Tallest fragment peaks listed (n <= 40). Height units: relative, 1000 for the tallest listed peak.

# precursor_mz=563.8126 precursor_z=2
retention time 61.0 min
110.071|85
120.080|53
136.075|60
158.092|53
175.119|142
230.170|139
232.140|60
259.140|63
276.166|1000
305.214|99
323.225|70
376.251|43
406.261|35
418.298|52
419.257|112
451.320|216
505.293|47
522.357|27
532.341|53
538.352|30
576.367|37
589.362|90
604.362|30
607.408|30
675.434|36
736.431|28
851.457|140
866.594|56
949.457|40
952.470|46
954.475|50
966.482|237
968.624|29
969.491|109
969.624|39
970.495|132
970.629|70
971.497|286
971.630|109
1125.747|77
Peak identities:
  120.080 Imm-F
  158.092 y1-NH3
  175.119 y1
  259.140 y2-NH3
  276.166 y2
  305.214 tag ion
  419.257 b1
  532.341 b2
  589.362 b3
  736.431 b4
  851.457 b5
Plausible peptides:
  (+304.21)-NLGFDTR: 0.99
Modified residues: a TMTpro tag on the N-terminus
Monoisotopic mass: 1125.6103 Da
Mass error: +0.3 ppm
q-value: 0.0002
Species: Mus musculus
Neutral mass: 1125.611 Da
Stretches of unproven order: none

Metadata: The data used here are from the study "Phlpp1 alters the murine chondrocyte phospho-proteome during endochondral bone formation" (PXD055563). Organism(s): Mus musculus. The sample: material: chondrocytes; extract: total protein (unenriched); fraction: 05. Protease: trypsin. The measurements were made on Orbitrap Fusion Lumos.